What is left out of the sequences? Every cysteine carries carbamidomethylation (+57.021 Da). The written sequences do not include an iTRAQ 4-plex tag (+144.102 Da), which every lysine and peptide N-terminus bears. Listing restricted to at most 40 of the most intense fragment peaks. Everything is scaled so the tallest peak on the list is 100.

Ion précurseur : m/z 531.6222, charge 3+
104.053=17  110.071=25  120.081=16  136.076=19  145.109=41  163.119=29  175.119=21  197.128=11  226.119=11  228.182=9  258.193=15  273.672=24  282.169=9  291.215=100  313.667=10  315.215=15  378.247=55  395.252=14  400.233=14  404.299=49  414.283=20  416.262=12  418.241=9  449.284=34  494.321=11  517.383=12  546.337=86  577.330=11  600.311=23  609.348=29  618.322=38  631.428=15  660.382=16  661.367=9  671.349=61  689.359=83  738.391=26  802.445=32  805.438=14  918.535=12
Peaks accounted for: y1 = 291.22 | y2 = 378.25 | y3 = 449.28 | y4 = 546.34 | y4 2+ = 273.67 | y5 = 660.38 | b1 = 258.19 | b3 = 416.26 | b5 = 618.32 | b6 = 689.36 | b7 = 802.45 | b5-H2O = 600.31 | b6-H2O = 671.35 | a6 = 661.37 | imm M = 104.05 | cleaved tag = 145.11
Match: ISADSAIMNPASK
Confidence in the match: 0.99
Mods: only the fixed ones
Molecular formula: C62[13C]6H117N17[15N]2O22S
Monoisotopic mass: 1591.8483 Da
Intensity explained: 61%
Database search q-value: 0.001
Measured neutral mass: 1591.845 Da
Order taken from the database: S2-A3, D4-S5

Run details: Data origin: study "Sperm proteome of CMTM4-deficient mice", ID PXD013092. The sample is from Mus musculus. Recorded for this sample: material: sperm; itraq mix: Cmtm4 knockout and wild type. The proteins were cleaved with trypsin. Mass spectrometer: Q Exactive.